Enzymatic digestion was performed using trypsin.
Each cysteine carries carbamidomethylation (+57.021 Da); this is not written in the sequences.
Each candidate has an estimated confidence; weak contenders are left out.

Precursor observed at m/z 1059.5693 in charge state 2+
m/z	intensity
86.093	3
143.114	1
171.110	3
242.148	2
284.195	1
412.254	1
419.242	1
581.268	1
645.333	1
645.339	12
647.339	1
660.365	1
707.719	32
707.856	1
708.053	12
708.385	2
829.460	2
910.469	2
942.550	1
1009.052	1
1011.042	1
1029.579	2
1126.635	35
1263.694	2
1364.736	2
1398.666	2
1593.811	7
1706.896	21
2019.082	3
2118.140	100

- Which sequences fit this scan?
  1. VAIQLNDTHPSLAIPELMR (firm)

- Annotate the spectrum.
  b2	171.110
b3	284.195
b4	412.254
y3	419.242
y5	645.339
y7	829.460
y8	942.550
y9	1029.579
y10	1126.635
y11	1263.694
y12	1364.736
y14	1593.811
y15	1706.896
y18	2019.082
precursor	2118.140